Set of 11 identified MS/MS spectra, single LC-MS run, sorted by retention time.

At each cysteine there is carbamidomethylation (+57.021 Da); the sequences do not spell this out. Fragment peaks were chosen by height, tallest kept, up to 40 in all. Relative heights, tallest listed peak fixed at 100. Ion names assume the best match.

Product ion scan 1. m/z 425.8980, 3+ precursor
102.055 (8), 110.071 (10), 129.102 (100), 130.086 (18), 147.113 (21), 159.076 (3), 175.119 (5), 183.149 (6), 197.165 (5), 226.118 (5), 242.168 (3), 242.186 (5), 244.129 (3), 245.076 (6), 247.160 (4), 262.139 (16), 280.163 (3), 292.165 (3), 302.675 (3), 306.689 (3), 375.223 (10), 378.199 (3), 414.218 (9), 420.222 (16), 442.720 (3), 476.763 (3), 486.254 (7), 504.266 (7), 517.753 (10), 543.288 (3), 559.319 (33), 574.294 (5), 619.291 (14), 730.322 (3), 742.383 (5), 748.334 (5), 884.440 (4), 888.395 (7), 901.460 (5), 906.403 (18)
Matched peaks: 147.113 is y1; 262.139 is y2; 375.223 is y3; 504.266 is y4; 619.291 is y5; 748.334 is y6; 906.403 is y8; 517.753 is y9^2; 574.294 is y10^2; 242.186 is b2; 901.460 is b8; 129.102 is y1-H2O; 130.086 is y1-NH3; 244.129 is y2-H2O; 486.254 is y4-H2O; 730.322 is y6-H2O; 888.395 is y8-H2O; 378.199 is b7-NH3^2; 884.440 is b8-NH3; 442.720 is b8-NH3^2; 420.222 is parent-NH3^3; 159.076 is int GT; 245.076 is int ED; 102.055 is Imm-E
Best hit: KLKGTEDELDK
Match confidence: near certain
Alternatives: -

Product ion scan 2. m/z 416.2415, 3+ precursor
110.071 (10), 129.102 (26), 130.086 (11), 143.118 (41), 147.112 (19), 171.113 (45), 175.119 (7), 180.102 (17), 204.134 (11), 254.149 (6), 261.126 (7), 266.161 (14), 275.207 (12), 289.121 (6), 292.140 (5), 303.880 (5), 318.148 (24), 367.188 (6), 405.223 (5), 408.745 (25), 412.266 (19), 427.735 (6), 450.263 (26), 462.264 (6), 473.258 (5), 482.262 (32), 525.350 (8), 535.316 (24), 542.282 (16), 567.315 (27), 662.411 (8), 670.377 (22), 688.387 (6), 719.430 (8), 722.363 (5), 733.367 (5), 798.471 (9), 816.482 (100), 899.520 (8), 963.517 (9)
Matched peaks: 147.112 is y1; 275.207 is y2; 412.266 is y3; 525.350 is y4; 662.411 is y5; 719.430 is y6; 816.482 is y7; 408.745 is y7^2; 963.517 is y8; 482.262 is y8^2; 567.315 is y10^2; 171.113 is b2; 722.363 is b7; 129.102 is y1-H2O; 130.086 is y1-NH3; 899.520 is y8-CH4SO; 450.263 is y8-CH4SO^2; 535.316 is y10-CH4SO^2; 143.118 is a2; 261.126 is int IM(ox); 266.161 is int HK; 292.140 is int PGH; 318.148 is int GIM(ox); 405.223 is int PGHI; 542.282 is int PGHIH; 670.377 is int PGHIHK; 110.071 is Imm-H
Best hit: IGIM(ox)PGHIHKK
Match confidence: near certain
Alternatives: -

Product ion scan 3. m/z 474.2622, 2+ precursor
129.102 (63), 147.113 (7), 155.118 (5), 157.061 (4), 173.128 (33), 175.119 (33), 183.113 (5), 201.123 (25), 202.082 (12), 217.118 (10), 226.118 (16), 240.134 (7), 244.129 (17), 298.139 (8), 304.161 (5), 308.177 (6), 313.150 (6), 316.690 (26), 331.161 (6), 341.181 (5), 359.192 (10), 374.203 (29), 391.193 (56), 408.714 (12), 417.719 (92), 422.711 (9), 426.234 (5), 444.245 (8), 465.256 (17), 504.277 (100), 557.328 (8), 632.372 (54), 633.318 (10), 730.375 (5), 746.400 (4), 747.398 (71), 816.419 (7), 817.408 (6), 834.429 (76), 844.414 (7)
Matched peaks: 175.119 is y1; 304.161 is y2; 391.193 is y3; 504.277 is y4; 632.372 is y5; 316.690 is y5^2; 747.398 is y6; 374.203 is y6^2; 834.429 is y7; 417.719 is y7^2; 201.123 is b2; 444.245 is b4; 557.328 is b5; 244.129 is y4-NH3^2; 308.177 is y5-NH3^2; 730.375 is y6-NH3; 816.419 is y7-H2O; 817.408 is y7-NH3; 408.714 is y7-H2O^2; 183.113 is b2-H2O; 298.139 is b3-H2O; 426.234 is b4-H2O; 173.128 is a2; 465.256 is parent-H2O^2; 313.150 is int SDK-H2O; 331.161 is int SDK
Best hit: LSDKLSER
Match confidence: near certain
Alternatives: -

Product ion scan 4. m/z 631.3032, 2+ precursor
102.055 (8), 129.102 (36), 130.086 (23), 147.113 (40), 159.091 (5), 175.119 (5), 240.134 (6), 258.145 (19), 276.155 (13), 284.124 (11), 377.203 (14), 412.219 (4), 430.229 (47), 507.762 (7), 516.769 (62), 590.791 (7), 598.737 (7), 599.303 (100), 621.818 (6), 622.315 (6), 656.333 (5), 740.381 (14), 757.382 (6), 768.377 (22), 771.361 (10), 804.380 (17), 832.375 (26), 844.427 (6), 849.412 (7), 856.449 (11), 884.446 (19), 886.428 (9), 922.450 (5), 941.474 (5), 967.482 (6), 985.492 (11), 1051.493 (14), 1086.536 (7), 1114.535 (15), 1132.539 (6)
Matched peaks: 147.113 is y1; 276.155 is y2; 430.229 is y4; 832.375 is b6; 129.102 is y1-H2O; 130.086 is y1-NH3; 258.145 is y2-H2O; 412.219 is y4-H2O; 768.377 is b6-CH4SO; 922.450 is b8-CH4SO; 1051.493 is b9-CH4SO; 804.380 is a6; 599.303 is parent-CH4SO^2; 284.124 is int PGE; 102.055 is Imm-E; 159.091 is Imm-W
Best hit: WM(ox)RENVPGEK
Match confidence: very likely
Alternatives: -
Looks chimeric with: LDEREAGITEK, 2+, precursor 630.82. Ions: 377.203 is y3; 771.361 is b7; 884.446 is b8; 985.492 is b9; 1114.535 is b10

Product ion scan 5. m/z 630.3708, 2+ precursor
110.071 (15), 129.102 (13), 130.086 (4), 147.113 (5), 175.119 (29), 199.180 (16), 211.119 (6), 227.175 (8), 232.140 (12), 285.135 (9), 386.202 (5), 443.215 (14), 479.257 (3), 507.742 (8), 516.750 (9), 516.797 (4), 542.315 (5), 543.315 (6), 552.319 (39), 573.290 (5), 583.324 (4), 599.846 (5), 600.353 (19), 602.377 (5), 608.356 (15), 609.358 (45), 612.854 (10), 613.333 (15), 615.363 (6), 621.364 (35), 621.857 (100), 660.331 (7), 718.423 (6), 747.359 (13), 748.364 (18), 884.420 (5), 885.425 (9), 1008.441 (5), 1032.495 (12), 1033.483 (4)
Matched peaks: 175.119 is y1; 621.364 is y5; 718.423 is y6; 516.797 is y9^2; 542.315 is b5; 543.315 is b10^2; 211.119 is b2-NH3; 621.857 is parent-NH3^2
Best hit: ARGTRPFVISR
Match confidence: very likely
Alternatives: -

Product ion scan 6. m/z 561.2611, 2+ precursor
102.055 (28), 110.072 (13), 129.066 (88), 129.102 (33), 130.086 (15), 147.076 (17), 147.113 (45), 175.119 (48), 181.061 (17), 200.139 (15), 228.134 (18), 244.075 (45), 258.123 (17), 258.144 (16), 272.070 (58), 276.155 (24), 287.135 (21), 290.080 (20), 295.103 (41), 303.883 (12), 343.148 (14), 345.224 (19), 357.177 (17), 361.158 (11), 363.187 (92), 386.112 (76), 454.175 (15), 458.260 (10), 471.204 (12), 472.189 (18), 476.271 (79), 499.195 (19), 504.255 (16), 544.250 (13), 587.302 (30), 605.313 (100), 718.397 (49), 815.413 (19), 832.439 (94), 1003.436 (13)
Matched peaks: 147.113 is y1; 276.155 is y2; 363.187 is y3; 476.271 is y4; 605.313 is y5; 718.397 is y6; 832.439 is y7; 290.080 is b2; 129.102 is y1-H2O; 130.086 is y1-NH3; 258.144 is y2-H2O; 458.260 is y4-H2O; 587.302 is y5-H2O; 815.413 is y7-NH3; 272.070 is b2-H2O; 386.112 is b3-H2O; 499.195 is b4-H2O; 102.055 is a1; 200.139 is int NL-CO; 228.134 is int NL; 357.177 is int NLE
Best hit: ECNLELSEK
Match confidence: near certain
Alternatives: -

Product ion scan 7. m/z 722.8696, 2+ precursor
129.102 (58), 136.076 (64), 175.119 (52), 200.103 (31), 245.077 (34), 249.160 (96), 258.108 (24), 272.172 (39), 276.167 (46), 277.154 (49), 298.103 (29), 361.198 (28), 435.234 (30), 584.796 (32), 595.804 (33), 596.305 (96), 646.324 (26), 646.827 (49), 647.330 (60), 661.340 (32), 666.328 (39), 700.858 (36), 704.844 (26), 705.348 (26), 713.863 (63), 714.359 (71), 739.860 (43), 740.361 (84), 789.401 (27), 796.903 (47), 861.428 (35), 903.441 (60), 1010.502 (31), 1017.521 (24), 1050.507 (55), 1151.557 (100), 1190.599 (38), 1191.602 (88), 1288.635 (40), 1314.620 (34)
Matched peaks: 175.119 is y1; 272.172 is y2; 435.234 is y3; 584.796 is y9^2; 666.328 is y10^2; 277.154 is b2; 1010.502 is b8; 661.340 is y5-NH3; 789.401 is y6-NH3; 903.441 is y7-NH3; 1050.507 is y8-NH3; 1151.557 is y9-NH3; 1314.620 is y10-NH3; 249.160 is a2; 713.863 is parent-H2O^2; 714.359 is parent-NH3^2; 136.076 is Imm-Y
Best hit: IYTFNQSRYPR
Match confidence: near certain
Alternatives: -

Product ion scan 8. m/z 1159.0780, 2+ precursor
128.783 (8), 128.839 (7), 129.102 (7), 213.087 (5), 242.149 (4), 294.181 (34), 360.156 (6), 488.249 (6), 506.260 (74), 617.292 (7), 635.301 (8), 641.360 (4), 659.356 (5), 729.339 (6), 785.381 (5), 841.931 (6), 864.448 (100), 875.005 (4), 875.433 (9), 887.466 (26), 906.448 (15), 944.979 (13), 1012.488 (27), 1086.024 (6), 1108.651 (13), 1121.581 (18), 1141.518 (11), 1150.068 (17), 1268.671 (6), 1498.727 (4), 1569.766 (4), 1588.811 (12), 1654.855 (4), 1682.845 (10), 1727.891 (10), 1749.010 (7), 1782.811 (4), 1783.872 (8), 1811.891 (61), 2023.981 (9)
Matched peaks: 294.181 is y2; 506.260 is y4; 635.301 is y5; 1588.811 is y14; 887.466 is y16^2; 944.979 is y17^2; 729.339 is b7; 1498.727 is b14; 1569.766 is b15; 785.381 is b15^2; 1682.845 is b16; 841.931 is b16^2; 1811.891 is b17; 906.448 is b17^2; 2023.981 is b19; 1012.488 is b19^2; 1086.024 is b20^2; 129.102 is y1-H2O; 488.249 is y4-H2O; 617.292 is y5-H2O; 1654.855 is a16; 1150.068 is parent-H2O^2; 213.087 is int PD; 360.156 is int PDF
Best hit: IAEDDGKPRPAFSNALEPDFK
Match confidence: very likely
Alternatives: -

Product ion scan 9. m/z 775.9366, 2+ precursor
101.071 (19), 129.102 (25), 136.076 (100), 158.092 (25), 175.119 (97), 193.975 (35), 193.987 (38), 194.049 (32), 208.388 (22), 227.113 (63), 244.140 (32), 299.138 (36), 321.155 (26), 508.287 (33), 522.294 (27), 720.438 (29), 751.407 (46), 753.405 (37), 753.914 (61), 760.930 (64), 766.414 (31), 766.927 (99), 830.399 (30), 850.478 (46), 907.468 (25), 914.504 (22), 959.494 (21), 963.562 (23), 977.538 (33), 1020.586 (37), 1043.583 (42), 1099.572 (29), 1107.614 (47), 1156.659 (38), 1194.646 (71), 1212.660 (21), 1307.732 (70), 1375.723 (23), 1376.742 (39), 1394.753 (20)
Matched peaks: 175.119 is y1; 508.287 is y4; 751.407 is y7; 850.478 is y8; 963.562 is y9; 1020.586 is y10; 1107.614 is y11; 1194.646 is y12; 1307.732 is y13; 244.140 is b2; 1043.583 is b11; 522.294 is b11^2; 1156.659 is b12; 1376.742 is b14; 158.092 is y1-NH3; 227.113 is b2-NH3; 766.927 is parent-H2O^2; 136.076 is Imm-Y
Best hit: SRLSSGLVTAALYGR
Match confidence: near certain
Alternatives: -

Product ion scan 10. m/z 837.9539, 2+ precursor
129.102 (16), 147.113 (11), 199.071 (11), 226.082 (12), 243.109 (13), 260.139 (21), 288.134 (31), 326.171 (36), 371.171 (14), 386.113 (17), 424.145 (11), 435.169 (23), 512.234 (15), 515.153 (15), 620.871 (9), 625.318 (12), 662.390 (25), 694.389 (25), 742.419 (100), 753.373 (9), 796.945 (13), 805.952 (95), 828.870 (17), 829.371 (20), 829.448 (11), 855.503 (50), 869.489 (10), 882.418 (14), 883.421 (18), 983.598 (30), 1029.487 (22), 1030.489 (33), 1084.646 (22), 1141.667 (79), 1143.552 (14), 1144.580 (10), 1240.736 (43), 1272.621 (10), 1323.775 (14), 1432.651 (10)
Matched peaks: 742.419 is y7; 855.503 is y8; 983.598 is y9; 1084.646 is y10; 1141.667 is y11; 1240.736 is y12; 620.871 is y12^2; 694.389 is y13^2; 288.134 is b2; 435.169 is b3; 1144.580 is b10; 1323.775 is y13-CH4SO; 662.390 is y13-CH4SO^2; 371.171 is b3-CH4SO; 869.489 is b8-CH4SO; 260.139 is a2; 805.952 is parent-CH4SO^2
Best hit: TWM(ox)VGTKLPNSVLGR
Match confidence: near certain
Alternatives: -

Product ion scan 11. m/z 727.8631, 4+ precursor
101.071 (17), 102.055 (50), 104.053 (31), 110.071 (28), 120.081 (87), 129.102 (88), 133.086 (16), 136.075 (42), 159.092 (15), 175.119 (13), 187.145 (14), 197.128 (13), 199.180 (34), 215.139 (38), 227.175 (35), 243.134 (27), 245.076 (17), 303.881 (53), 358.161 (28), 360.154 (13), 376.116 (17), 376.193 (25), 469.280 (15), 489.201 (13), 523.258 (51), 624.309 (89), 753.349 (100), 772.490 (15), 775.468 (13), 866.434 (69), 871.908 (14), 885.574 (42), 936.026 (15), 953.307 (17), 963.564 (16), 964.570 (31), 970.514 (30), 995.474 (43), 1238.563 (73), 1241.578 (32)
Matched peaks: 175.119 is y1; 376.193 is y3; 523.258 is y4; 624.309 is y5; 753.349 is y6; 866.434 is y7; 995.474 is y8; 1238.563 is y10; 227.175 is b2; 970.514 is b10; 199.180 is a2; 187.145 is int TL-CO; 197.128 is int TL-H2O; 215.139 is int TL; 243.134 is int EL; 245.076 is int DE; 358.161 is int DEL; 376.116 is int MDE; 489.201 is int MDEL; 101.071 is Imm-Q; 102.055 is Imm-E; 104.053 is Imm-M; 120.081 is Imm-F
Best hit: ILAQTLTDGGVMDELINEELETFNSR
Match confidence: very likely
Alternatives: -

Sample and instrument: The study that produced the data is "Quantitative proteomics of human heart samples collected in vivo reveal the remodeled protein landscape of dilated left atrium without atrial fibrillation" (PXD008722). The biological source of the sample is Homo sapiens. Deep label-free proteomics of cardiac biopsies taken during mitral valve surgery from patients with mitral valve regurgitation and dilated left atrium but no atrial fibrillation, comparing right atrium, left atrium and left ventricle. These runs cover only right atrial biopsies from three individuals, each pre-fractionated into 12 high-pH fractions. Recorded for this sample: material: right atrium biopsy; clinical group: mitral valve regurgitation; fraction: 6. The enzyme used for digestion was trypsin. MS/MS on Q Exactive, fragmentation by HCD.